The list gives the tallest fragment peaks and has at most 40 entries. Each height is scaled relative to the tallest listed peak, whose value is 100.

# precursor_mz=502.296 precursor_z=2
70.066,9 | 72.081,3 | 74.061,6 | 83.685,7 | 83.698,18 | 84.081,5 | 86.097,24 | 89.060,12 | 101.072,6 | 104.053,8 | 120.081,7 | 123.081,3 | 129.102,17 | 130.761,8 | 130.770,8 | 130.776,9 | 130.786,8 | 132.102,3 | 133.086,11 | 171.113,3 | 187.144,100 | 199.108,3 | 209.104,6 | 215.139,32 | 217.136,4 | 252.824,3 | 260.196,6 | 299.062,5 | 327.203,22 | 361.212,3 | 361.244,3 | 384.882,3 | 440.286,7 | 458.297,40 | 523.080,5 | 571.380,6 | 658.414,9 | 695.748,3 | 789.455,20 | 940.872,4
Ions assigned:
  132.10 y1+ +I
  260.20 y2+ +K
  361.24 y3+ +T
  458.30 y4+ +P
  571.38 y5+ +L
  658.41 y6+ +S
  789.46 y7+ +M
  215.14 b2+ +TL
  440.29 y4-H2O+
  74.06 a1+
  187.14 a2+
  171.11 internal PT-CO
  199.11 internal PT
  327.20 internal PTK
  70.07 Imm-P
  84.08 Imm-K-NH3
  86.10 Imm-L/I
  104.05 Imm-M
Top hit: TLMSLPTKI
Confidence in the match: 99%
Modifications: none
Elemental formula: C45H82N10O13S
Calculated monoisotopic mass: 1002.5784 Da
Share of listed intensity explained: 66%
Cleavages seen: 7 of 8
Precursor neutral mass: 1002.577 Da

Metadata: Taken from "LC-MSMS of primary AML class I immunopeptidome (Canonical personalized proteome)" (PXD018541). Origin (species): Homo sapiens. Recorded for this sample: material: leukemic blasts; clinical group: acute myeloid leukemia; extract: MHC class I peptides. Measurement was carried out with no protease digestion. The peptides were measured on Q Exactive HF.